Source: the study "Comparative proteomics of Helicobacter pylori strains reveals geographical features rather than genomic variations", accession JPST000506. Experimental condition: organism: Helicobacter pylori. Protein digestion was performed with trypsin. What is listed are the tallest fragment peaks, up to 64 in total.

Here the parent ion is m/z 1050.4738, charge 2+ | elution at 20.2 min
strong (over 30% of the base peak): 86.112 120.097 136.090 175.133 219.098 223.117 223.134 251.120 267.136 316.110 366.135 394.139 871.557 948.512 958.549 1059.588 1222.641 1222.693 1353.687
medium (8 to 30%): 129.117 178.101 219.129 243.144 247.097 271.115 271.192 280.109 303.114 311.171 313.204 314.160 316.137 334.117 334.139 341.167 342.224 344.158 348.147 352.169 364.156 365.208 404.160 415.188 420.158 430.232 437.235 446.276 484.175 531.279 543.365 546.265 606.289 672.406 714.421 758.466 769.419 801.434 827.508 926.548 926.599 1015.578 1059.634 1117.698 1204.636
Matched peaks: 223.117 -> a2, 366.135 -> b3, 871.557 -> y8, 1222.693 -> y11, 758.466 -> y7, 1059.634 -> y10, 446.276 -> y4, 129.117 -> R immonium, 342.224 -> y3-NH3
Peptide: SYDMSYMYTSLQAISAIR
How sure: high
Elemental formula: C92H142N22O30S2
Cleavages seen: 6 of 17